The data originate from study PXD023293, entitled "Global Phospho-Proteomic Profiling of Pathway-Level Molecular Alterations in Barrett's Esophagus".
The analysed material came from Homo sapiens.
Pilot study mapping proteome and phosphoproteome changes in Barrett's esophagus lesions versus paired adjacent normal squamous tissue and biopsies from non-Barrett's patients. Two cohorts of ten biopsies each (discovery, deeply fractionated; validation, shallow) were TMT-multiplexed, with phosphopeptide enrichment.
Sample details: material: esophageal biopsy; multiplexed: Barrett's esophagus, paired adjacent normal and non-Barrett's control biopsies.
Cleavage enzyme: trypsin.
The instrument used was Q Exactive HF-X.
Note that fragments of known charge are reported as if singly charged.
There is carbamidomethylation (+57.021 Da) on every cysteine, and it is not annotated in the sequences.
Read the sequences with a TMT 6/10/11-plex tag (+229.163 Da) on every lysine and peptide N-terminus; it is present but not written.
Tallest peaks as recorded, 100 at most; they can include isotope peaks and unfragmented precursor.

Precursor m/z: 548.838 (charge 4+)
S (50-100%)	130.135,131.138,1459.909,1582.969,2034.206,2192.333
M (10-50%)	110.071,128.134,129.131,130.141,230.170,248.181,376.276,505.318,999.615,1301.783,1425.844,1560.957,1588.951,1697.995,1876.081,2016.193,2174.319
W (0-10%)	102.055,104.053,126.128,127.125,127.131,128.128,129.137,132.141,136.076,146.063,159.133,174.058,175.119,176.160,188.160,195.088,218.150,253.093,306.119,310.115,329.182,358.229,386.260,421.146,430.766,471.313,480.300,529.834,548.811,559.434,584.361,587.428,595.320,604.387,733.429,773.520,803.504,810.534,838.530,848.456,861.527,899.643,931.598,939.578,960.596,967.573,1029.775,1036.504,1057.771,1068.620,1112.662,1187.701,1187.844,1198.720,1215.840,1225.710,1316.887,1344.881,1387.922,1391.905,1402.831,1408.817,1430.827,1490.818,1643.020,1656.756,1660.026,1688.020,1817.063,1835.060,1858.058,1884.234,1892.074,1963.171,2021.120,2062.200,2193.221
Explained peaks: 376.276 y1+ +K, 505.318 y2+ +E, 604.387 y3+ +V, 733.429 y4+ +E, 848.456 y5+ +D, 587.428 b1+ +K, 1057.771 b3+ +LK, 1215.840 b5+ +GT, 1344.881 b6+ +E, 1459.909 b7+ +D, 1588.951 b8+ +E, 1688.020 b9+ +V, 1817.063 b10+ +E, 559.434 a1+, 1029.775 a3+, 1187.844 a5+, 1316.887 a6+, 1560.957 a8+, 1660.026 a9+, 2192.333 prec+, 102.055 imm E, 230.170 intact tag, 126.128 reporter ion, 127.125 reporter ion, 127.131 reporter ion, 128.128 reporter ion, 128.134 reporter ion, 129.131 reporter ion, 129.137 reporter ion, 130.135 reporter ion, 130.141 reporter ion, 131.138 reporter ion, 132.141 reporter ion 13C
Best hit: KLKGTEDEVEK (prob. 99%)
Mods: only the fixed ones; Calculated mass: 2191.3235 Da; Backbone bonds with an ion: 8 of 10; Protein: Tropomyosin beta chain (TPM2, P07951); Residues: 49-59; Species: Homo sapiens; Residues the ladder does not order: L2-K3, G4-T5